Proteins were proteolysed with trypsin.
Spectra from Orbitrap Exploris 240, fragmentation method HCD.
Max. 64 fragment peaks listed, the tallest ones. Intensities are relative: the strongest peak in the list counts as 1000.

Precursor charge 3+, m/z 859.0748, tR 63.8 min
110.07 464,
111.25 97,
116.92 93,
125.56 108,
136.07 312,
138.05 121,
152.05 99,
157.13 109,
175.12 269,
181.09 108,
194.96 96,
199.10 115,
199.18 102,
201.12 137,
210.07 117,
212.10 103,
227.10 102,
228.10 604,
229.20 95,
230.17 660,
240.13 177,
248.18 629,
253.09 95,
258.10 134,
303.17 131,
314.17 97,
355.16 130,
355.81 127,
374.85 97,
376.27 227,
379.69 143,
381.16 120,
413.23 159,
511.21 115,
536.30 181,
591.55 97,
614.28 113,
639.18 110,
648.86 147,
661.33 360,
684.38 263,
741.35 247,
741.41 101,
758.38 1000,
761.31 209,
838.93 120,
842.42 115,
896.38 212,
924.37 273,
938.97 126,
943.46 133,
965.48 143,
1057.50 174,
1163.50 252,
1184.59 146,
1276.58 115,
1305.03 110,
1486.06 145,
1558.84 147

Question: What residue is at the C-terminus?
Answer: Arginine, R.

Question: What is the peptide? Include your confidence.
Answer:
- DRPSSAM[Oxidation]YPAAILENGQPPNFQR (prob. 0.99)

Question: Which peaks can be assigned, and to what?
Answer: {"y6": 758.38, "y5": 661.33, "imm. Y": 136.07, "b8": 924.37, "y1": 175.12, "b11": 1163.50, "y6-NH3": 741.35, "a8": 896.38, "b7": 761.31, "int PAA": 240.13, "y9": 1057.50, "y6++": 379.69, "y8": 943.46, "y2": 303.17, "b7++": 381.16, "b12": 1276.58, "b9++": 511.21, "b6": 614.28}

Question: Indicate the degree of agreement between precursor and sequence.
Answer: Expected m/z 859.0834; deviation -10.1 ppm.